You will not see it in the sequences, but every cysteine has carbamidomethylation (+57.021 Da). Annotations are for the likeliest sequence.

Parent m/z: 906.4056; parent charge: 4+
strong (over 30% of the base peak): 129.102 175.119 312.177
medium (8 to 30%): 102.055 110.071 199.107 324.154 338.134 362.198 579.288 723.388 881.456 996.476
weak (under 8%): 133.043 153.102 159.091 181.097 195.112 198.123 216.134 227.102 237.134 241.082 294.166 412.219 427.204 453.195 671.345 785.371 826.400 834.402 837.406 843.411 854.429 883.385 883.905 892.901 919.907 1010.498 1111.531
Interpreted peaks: 175.119 = y1 | 312.177 = y2 | 427.204 = y3 | 723.388 = y6 | 362.198 = y6^2 | 881.456 = y8 | 1010.498 = y9 | 216.134 = b2 | 294.166 = y2-18 | 198.123 = b2-18 | 199.107 = b2-17 | 843.411 = b17-98^2 | 195.112 = internal PP | 227.102 = internal PE | 324.154 = internal PPE | 412.219 = internal PAKD | 453.195 = internal PPEE | 102.055 = immonium E | 110.071 = immonium H | 133.043 = immonium C(cam)
Peptide: KSS(+79.97)FNVSDVARPEAAGSPPEEGGCTEGTPAKDHR via the M+2 peak
Estimated probability: 25%
Other possibilities: KSSFNVSDVARPEAAGS(+79.97)PPEEGGCTEGTPAKDHR via the M+2 peak, 25%; KSSFNVS(+79.97)DVARPEAAGSPPEEGGCTEGTPAKDHR via the M+2 peak, 20%; KSSFN(+0.98)VS(+79.97)DVARPEAAGSPPEEGGCTEGTPAKDHR via the M+1 peak, 15%; something else, 15%
Protein's organism: Homo sapiens

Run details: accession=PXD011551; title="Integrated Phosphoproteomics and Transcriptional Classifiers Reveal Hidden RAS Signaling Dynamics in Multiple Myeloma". The specimen is from Homo sapiens. Proteins were cut into peptides with trypsin. The instrument in this experiment was Q Exactive Plus; ions were fragmented by HCD.